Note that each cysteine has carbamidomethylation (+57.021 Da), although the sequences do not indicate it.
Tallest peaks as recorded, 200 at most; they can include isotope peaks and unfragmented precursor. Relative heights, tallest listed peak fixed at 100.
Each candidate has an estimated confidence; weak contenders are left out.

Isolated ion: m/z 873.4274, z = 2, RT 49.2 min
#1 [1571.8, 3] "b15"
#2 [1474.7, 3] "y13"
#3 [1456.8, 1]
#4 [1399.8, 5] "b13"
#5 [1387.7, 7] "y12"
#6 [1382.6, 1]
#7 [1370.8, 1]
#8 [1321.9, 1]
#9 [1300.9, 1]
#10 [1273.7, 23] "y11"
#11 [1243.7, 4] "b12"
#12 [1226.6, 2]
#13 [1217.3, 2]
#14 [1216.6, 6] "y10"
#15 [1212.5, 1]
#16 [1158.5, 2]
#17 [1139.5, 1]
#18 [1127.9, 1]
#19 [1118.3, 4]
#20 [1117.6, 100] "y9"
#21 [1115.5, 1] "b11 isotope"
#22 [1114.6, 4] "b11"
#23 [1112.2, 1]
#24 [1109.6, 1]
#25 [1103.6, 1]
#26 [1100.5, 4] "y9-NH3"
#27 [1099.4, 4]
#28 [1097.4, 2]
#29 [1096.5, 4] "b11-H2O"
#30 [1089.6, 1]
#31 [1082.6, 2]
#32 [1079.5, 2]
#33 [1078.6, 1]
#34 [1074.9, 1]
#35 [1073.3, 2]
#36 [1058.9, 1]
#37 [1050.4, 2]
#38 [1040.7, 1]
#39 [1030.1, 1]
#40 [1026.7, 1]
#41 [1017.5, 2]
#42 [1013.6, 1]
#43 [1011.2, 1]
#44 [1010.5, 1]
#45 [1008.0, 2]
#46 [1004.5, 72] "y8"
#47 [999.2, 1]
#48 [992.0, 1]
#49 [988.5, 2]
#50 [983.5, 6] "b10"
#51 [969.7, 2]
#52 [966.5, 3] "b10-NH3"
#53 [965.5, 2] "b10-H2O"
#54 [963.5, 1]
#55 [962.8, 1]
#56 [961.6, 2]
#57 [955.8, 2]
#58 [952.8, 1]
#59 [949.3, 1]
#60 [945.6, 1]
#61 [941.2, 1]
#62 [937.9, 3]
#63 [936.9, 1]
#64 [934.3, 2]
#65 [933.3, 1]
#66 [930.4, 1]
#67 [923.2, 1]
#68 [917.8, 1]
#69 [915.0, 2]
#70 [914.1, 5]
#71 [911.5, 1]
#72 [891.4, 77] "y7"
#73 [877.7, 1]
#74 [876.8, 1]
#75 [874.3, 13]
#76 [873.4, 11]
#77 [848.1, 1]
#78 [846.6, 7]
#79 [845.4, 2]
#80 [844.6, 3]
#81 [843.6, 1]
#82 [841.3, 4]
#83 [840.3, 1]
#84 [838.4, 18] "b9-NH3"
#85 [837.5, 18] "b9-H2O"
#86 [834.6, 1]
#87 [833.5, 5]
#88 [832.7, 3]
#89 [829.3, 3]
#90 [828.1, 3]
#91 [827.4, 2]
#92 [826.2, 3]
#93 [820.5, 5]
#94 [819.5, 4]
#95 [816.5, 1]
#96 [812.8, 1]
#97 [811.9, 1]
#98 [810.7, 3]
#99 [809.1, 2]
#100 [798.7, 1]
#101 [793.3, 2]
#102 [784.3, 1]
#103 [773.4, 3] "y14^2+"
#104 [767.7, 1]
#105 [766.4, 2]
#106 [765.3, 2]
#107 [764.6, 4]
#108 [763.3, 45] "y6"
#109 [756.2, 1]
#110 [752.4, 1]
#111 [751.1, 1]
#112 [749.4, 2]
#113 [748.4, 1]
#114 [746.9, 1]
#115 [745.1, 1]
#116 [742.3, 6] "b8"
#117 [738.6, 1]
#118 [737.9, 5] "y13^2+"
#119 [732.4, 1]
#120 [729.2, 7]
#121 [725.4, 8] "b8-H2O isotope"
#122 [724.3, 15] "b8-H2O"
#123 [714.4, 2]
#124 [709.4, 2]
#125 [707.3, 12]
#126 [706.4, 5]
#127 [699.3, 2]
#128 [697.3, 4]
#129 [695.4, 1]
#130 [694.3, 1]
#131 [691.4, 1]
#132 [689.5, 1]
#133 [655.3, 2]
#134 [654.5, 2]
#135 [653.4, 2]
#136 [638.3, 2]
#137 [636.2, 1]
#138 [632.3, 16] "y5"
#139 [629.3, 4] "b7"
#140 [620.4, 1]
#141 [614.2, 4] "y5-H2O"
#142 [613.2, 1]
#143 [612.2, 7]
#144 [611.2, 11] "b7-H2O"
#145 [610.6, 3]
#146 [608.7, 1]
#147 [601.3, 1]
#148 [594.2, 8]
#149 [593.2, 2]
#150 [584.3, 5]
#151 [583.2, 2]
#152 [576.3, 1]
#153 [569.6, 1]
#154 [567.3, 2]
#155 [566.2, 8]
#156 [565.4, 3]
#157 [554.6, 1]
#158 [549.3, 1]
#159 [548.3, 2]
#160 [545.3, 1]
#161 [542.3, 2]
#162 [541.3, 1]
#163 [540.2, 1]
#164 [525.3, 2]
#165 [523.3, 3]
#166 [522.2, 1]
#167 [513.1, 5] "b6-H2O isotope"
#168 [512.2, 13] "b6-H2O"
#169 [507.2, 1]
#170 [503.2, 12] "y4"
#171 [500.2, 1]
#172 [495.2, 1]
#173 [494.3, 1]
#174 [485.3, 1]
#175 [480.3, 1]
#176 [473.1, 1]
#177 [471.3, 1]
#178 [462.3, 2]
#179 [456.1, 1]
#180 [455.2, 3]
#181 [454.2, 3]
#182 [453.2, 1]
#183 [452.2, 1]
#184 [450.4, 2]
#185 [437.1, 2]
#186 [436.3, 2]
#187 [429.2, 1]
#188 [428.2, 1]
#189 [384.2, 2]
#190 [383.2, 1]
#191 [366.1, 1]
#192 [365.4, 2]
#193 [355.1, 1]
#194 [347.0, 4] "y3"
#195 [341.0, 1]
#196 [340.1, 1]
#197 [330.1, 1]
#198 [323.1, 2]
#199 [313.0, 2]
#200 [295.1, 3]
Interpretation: EAASNGVLIQMEK(fo)GDR
How sure: 0.90
Next best: none
Error: -0.7 ppm
Observed mass: 1744.840 Da
Residues the ladder does not order: E1-A2, G14-D15

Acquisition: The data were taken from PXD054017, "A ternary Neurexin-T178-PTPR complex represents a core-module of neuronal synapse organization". Species listed for the study: Mus musculus and Rattus norvegicus. The sample: material: brain membrane fraction; genotype: HA-CBLN1 knock-in; treatment: affinity purification with anti-HA-CBLN1; method: Orbitrap Elite, CID top10. The peptides result from digestion with trypsin. Low-resolution MS/MS; allow 0.5 m/z on fragment masses.